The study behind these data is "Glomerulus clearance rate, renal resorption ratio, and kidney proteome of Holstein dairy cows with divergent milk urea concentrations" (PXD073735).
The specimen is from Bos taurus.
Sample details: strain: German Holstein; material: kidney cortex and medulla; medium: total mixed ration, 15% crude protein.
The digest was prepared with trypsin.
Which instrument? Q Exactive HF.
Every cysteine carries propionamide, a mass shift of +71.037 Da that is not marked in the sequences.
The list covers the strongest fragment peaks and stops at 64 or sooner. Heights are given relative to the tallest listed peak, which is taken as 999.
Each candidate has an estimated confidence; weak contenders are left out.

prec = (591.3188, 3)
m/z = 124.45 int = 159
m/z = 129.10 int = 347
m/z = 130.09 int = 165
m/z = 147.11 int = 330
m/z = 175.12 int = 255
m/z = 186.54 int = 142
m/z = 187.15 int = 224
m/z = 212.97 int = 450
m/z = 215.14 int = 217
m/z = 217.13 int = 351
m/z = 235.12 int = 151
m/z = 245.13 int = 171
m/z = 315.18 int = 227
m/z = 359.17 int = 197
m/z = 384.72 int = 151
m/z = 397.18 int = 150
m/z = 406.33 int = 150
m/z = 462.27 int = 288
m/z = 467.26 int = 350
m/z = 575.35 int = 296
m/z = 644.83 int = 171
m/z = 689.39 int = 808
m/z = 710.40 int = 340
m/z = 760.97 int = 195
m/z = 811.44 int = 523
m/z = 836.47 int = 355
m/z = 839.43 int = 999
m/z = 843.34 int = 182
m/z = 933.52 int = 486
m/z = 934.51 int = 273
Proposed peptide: SARPLAGGEPFNLSSLR, secure
Molecular formula: C77H126N24O24
Theoretical neutral mass: 1770.9377 Da
Mass error: -1.8 ppm
Share of listed intensity explained: 62%
Bonds covered: 8 of 16
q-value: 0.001
Protein: Glutathione peroxidase 1 (GPX1, P00435)
Location: 23-39
Species: Bos taurus
Termini: one end was not made by the enzyme
Peak assignments:
m/z = 124.45 int = 159 assignment = ?
m/z = 129.10 int = 347 assignment = ?
m/z = 130.09 int = 165 assignment = ?
m/z = 147.11 int = 330 assignment = ?
m/z = 175.12 int = 255 assignment = y1
m/z = 186.54 int = 142 assignment = ?
m/z = 187.15 int = 224 assignment = ?
m/z = 212.97 int = 450 assignment = ?
m/z = 215.14 int = 217 assignment = ?
m/z = 217.13 int = 351 assignment = internal PF-CO
m/z = 235.12 int = 151 assignment = ?
m/z = 245.13 int = 171 assignment = internal PF
m/z = 315.18 int = 227 assignment = b3
m/z = 359.17 int = 197 assignment = internal PFN
m/z = 384.72 int = 151 assignment = ?
m/z = 397.18 int = 150 assignment = ?
m/z = 406.33 int = 150 assignment = ?
m/z = 462.27 int = 288 assignment = y4
m/z = 467.26 int = 350 assignment = y8++
m/z = 575.35 int = 296 assignment = y5
m/z = 644.83 int = 171 assignment = ?
m/z = 689.39 int = 808 assignment = y6
m/z = 710.40 int = 340 assignment = b8
m/z = 760.97 int = 195 assignment = ?
m/z = 811.44 int = 523 assignment = a9
m/z = 836.47 int = 355 assignment = y7
m/z = 839.43 int = 999 assignment = b9
m/z = 843.34 int = 182 assignment = ?
m/z = 933.52 int = 486 assignment = y8
m/z = 934.51 int = 273 assignment = ?